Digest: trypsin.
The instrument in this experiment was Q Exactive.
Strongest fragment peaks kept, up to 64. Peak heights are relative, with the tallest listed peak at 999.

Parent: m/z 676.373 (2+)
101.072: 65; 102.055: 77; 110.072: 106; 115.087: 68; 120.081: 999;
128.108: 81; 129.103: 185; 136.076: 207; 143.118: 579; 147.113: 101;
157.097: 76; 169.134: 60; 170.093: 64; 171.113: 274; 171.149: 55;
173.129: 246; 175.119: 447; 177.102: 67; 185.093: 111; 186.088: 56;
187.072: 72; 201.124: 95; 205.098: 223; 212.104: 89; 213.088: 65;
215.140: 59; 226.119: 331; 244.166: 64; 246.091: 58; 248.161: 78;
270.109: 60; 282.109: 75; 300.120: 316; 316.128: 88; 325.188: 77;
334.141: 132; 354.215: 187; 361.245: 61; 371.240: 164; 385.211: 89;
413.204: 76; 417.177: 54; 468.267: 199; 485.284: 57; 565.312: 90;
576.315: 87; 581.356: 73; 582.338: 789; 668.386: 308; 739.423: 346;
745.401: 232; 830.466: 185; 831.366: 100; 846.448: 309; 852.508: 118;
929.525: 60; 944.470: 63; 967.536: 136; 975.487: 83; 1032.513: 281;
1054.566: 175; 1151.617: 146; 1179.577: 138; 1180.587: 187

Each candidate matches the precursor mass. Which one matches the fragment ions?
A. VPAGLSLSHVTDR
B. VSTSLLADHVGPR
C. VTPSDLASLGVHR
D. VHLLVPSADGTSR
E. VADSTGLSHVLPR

C. Tally of matched b and y ions: 2 for A, 2 for B, 12 for C, 1 for D and 2 for E.

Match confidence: 99%
Peak assignments: 175.119 (y1); 739.423 (y7); 300.120 (PSD internal); 668.386 (y6); 173.129 (a2); 468.267 (y4); 1054.566 (y10); 1151.617 (y11); 967.536 (y9); 852.508 (y8); 110.072 (immonium H); 201.124 (b2); 385.211 (b4); 576.315 (y11++); 413.204 (PSDL internal); 282.109 (PSD-H2O internal); 581.356 (y5)